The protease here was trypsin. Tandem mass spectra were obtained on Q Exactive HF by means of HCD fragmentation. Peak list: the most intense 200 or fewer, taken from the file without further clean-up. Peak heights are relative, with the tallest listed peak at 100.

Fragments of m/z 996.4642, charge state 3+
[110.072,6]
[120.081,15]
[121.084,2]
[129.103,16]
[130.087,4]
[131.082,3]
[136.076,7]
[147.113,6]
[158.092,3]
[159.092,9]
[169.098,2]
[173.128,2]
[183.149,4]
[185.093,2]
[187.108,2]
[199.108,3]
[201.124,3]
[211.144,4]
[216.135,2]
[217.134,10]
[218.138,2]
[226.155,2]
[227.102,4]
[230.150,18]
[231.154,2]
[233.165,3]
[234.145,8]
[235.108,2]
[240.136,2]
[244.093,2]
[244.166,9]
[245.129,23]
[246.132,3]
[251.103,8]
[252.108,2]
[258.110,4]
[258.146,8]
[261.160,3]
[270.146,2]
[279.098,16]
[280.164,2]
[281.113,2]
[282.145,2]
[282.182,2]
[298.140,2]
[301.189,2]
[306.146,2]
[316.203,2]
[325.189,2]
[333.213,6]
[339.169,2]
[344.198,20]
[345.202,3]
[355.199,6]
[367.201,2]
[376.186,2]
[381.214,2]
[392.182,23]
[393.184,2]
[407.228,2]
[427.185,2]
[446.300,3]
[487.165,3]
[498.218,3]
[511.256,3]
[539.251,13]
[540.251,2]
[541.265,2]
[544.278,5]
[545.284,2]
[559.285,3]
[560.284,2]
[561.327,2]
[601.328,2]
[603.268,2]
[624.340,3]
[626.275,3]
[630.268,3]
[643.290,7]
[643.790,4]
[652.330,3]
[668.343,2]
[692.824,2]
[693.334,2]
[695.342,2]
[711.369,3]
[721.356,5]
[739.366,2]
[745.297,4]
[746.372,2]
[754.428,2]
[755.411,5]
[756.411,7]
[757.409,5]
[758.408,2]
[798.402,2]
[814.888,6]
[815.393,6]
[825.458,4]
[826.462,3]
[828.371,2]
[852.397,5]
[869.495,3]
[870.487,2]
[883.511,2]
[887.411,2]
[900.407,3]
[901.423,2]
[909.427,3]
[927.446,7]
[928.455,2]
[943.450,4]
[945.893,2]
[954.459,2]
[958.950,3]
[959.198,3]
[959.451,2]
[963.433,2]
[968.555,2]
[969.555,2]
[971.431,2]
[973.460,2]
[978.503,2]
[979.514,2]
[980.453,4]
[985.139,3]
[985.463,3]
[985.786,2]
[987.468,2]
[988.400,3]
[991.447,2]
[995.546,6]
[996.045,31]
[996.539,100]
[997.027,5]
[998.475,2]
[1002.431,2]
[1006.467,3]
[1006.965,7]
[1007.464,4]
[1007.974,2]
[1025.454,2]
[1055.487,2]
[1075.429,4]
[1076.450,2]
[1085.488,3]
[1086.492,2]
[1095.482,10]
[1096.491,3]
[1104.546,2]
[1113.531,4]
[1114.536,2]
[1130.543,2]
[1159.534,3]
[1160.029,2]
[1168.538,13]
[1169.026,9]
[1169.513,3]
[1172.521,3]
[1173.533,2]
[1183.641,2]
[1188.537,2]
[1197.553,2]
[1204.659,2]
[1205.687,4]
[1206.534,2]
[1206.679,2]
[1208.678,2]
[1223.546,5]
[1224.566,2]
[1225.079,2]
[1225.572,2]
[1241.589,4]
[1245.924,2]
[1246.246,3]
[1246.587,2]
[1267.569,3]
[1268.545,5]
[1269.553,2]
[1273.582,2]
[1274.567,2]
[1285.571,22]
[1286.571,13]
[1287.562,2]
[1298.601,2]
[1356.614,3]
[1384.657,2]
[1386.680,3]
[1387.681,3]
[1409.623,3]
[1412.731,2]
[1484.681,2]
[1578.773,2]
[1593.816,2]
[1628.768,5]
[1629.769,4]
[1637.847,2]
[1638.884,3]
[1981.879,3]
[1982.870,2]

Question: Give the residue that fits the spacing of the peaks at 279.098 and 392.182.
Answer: The gap amounts to 113.084; the matching residue is leucine or isoleucine (L/I) at residue mass 113.084.

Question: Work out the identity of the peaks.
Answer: y1 +K (147.113) | y2 +S (234.145) | y3 +V (333.213) | y4 +I (446.300) | y5 +D (561.327) | y6 +C(cam) (721.356) | y7 +M (852.397) | y8 +Q (980.453) | y9 +D (1095.482) | y10 +Q (1223.546) | y11 +W (1409.623) | y17 (1981.879) | y18++ +K (1055.487) | y20++ +PE (1168.538) | y22++ +FI (1298.601) | b2 +DY (279.098) | b3 +I (392.182) | b4 +F (539.251) | b5 +I (652.330) | b14 (1578.773) | y1-H2O (129.103) | y1-NH3 (130.087) | y2-H2O (216.135) | y8-NH3 (963.433) | y10-H2O++ (603.268) | y20-H2O++ (1159.534) | a2 (251.103) | a4 (511.256) | a5 (624.340) | internal PAT (270.146) | internal PEK (355.199) | immonium F (120.081) | immonium Y (136.076) | immonium W (159.092) | immonium F M+1 (121.084) | a2 M+1 (252.108) | b3 M+1 (393.184) | b4 M+1 (540.251) | y9 M+1 (1096.491) | y20-H2O++ M+1 (1160.029) | y17 M+1 (1982.870)

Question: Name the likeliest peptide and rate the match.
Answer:
* DYIFIPEKPATSSEWQDQMC(cam)DIVSK, probability 99%

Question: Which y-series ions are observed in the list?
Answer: y1, y2, y3, y4, y5, y6, y7, y8, y9, y10, y11, y17, y18, y20 and y22.

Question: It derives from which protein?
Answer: ATP-dependent 6-phosphofructokinase subunit beta (PFK2, P16862), residues 408 to 432.

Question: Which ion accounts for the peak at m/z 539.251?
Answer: m/z 539.251 is due to b4, that is, the first 4 residues (DYIF), charge 1+.